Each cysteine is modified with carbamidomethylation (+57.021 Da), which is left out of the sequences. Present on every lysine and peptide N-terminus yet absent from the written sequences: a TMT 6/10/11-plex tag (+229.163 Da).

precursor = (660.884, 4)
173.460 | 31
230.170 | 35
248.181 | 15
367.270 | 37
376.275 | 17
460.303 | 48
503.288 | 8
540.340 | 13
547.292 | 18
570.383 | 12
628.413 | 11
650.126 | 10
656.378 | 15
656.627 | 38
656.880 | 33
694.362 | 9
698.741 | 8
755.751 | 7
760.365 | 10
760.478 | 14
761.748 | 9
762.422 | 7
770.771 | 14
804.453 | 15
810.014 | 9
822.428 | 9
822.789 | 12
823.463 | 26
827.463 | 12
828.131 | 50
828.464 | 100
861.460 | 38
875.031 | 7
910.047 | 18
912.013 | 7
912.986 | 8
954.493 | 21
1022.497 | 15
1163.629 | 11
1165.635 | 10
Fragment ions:
mz,ion
376.28,y1
367.27,y2^2
460.30,y4^2
760.48,y7^2
810.01,y8^2
540.34,y8^3
910.05,y10^2
698.74,y12^3
770.77,y14^3
547.29,b3
694.36,b4
822.43,b5
1022.50,b7
861.46,b11^2
954.49,b13^2
755.75,b14^3
656.38,precursor-H2O^4
656.63,precursor-NH3^4
230.17,tag ion
656.88,precursor-NH3^4 13C
Peptide call: TSEFQAEVQKDADKK - confident, 99%
Mods: only the fixed ones
Formula: C105[13C]16H198N24[15N]4O36
Monoisotopic mass: 2639.4942 Da
Bonds covered: 9 of 14
From protein: Fibrous sheath-interacting protein 2 (FSIP2, Q5CZC0)
Organism: Homo sapiens
Observed mass: 2639.507 Da
Stretches of unproven order: S2-E3, A6-E7, Q9-D11, A12-D13

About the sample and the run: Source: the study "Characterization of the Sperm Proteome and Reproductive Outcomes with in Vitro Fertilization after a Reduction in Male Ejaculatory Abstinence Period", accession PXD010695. The analysed material came from Homo sapiens. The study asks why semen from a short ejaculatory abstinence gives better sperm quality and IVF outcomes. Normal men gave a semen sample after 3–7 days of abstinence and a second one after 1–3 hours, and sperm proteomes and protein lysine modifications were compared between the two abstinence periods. Protease used: trypsin. For these measurements the instrument was Orbitrap Fusion and fragmentation was done by HCD.